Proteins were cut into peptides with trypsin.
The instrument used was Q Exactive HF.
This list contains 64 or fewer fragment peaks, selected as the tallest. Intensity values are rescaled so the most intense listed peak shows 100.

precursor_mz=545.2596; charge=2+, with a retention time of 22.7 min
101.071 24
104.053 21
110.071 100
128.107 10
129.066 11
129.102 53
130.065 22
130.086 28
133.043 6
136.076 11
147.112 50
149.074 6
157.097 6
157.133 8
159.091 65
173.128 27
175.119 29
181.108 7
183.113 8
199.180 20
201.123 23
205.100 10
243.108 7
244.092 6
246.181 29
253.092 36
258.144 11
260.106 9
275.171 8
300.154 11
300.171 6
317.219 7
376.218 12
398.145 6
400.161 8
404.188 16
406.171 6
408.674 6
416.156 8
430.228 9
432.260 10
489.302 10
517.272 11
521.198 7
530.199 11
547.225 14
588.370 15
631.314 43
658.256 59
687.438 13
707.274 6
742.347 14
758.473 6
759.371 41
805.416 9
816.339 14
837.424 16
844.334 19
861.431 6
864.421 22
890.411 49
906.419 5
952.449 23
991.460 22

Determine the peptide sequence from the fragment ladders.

The precursor is at m/z 545.2596, its charge is 2+, and its neutral mass is 1088.505 Da.

y fragments, read from the C-terminus, starting with one water and one proton (19.018):
y1 147.112: +128.094 = K
y2 246.181: +99.069 = V
y3 432.260: +186.079 = W
y? 837.424: +405.164 = an open gap
y? 952.449: +115.025 = D
From the end of the y ladder to the whole peptide (MH+): 137.06 = H

b series read N-terminus first; origin at a proton (1.007):
b2 253.092: +252.085 = maybe D + H; order not shown
b3 416.156: +163.064 = Y
b4 530.199: +114.043 = N
b5 658.256: +128.057 = Q
b6 844.334: +186.078 = W
Difference between MH+ less water and the last b ion: 227.17 = maybe K + V; order not shown

The peptide in the match is HDYNQWVK, at 1088.504 Da by calculation.

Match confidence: very high
Assignments: 147.112 y1, 246.181 y2, 432.260 y3, 837.424 y6, 952.449 y7, 253.092 b2, 416.156 b3, 530.199 b4, 658.256 b5, 844.334 b6, 129.102 y1-H2O, 130.086 y1-NH3, 398.145 b3-H2O, 816.339 a6, 406.171 internal YNQ, 521.198 internal DYNQ, 101.071 Q immonium, 110.071 H immonium, 136.076 Y immonium, 159.091 W immonium
Probably mixed in: GADSAVVITQK (2+, m/z 544.80): 129.066 b2, 244.092 b3, 275.171 y2, 376.218 y3, 489.302 y4, 588.370 y5, 687.438 y6, 758.473 y7